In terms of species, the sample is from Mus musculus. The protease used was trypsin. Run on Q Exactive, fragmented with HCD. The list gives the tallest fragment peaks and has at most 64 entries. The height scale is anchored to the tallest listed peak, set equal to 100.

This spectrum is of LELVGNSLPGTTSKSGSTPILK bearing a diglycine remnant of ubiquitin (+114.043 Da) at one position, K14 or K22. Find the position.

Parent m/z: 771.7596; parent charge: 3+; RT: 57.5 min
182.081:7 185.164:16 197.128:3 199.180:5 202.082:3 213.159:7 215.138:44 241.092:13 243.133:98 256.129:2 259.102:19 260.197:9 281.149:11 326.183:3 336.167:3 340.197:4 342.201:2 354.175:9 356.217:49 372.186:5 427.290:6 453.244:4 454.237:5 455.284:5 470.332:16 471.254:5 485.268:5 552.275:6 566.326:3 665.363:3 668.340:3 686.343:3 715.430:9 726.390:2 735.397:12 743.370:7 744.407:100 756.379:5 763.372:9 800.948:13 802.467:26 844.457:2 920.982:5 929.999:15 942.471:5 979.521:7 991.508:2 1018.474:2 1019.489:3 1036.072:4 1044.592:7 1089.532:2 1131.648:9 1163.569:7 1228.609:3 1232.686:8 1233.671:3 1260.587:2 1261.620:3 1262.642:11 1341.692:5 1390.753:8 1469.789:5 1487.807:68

The modification lies on K14, hence LELVGNSLPGTTSK[GG]SGSTPILK. The assignment to K14 agrees with y(2) at 260.197, y(4) at 470.332 and y(8) at 802.467, while the assignment to K22 does not.

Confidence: confident
Fragment assignments: internal LV-28 = 185.164 | internal NS = 202.082 | internal LV = 213.159 | a(2) = 215.138 | internal GNS-18 = 241.092 | b(2) = 243.133 | internal PGT = 256.129 | internal GNS = 259.102 | y(2) = 260.197 | internal ELV = 342.201 | b(3) = 356.217 | internal GNSL = 372.186 | a(4) = 427.290 | b(4) = 455.284 | y(4) = 470.332 | y(10)(2+) = 566.326 | internal PGTTSK[GG] = 686.343 | y(7) = 715.430 | y(14)-18(2+) = 735.397 | y(14)(2+) = 744.407 | y(15)(2+) = 800.948 | y(8) = 802.467 | y(16)(2+) = 844.457 | y(18)-18(2+) = 920.982 | y(18)(2+) = 929.999 | y(19)(2+) = 979.521 | y(20)(2+) = 1036.072 | y(9) = 1044.592 | y(10) = 1131.648 | y(11) = 1232.686 | y(13) = 1390.753 | y(14)-18 = 1469.789 | y(14) = 1487.807